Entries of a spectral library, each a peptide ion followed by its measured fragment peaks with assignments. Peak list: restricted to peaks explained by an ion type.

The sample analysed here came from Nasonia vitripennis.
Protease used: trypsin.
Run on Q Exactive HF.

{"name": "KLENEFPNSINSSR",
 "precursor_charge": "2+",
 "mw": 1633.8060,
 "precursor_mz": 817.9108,
 "peaks": [[175.119, 6, "y1"], [224.174, 4, "b2-H2O"], [242.186, 7, "b2"], [243.133, 3, "internal LE"], [244.093, 4, "internal EN"], [349.183, 3, "y3"], [353.217, 6, "b3-H2O"], [371.228, 11, "b3"], [373.135, 4, "internal ENE"], [391.160, 3, "internal NEF"], [463.225, 9, "y4"], [468.245, 7, "b4-NH3"], [486.221, 2, "internal LENE"], [576.309, 3, "y5"], [586.318, 3, "a5"], [596.302, 3, "b5-H2O"], [597.287, 10, "b5-NH3"], [614.314, 8, "b5"], [663.338, 8, "y6"], [733.388, 7, "a6"], [743.372, 2, "b6-H2O"], [744.358, 7, "b6-NH3"], [761.382, 19, "b6"], [777.387, 5, "y7"], [808.909, 10, "precursor-H2O(2+)"], [809.399, 21, "precursor-NH3(2+)"], [857.406, 5, "y8-NH3"], [874.436, 100, "y8"], [1021.505, 38, "y9"], [1132.544, 2, "y10-H2O"], [1150.547, 14, "y10"], [1172.587, 2, "b10"], [1247.562, 2, "y11-NH3"], [1264.591, 21, "y11"], [1375.625, 3, "y12-H2O"], [1376.621, 3, "y12-H2O+i"], [1393.633, 27, "y12"], [1506.720, 16, "y13"]]}
Assignment confidence: 99%

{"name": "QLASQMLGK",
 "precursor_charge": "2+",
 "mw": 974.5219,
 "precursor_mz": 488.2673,
 "peaks": [[84.045, 7, "Q-NH3 immonium"], [84.081, 15, "K-NH3 immonium"], [86.097, 100, "L/I immonium"], [101.071, 8, "a1"], [129.102, 33, "y1-H2O"], [130.087, 7, "y1-NH3"], [147.113, 15, "y1"], [204.133, 13, "y2"], [214.155, 9, "a2"], [224.140, 4, "b2-H2O"], [242.150, 7, "b2"], [317.219, 6, "y3"], [448.257, 5, "y4"], [479.263, 13, "precursor-H2O(2+)"], [641.305, 4, "b6-H2O"], [663.349, 9, "y6"], [716.367, 5, "y7-H2O"]]}
Assignment confidence: 99%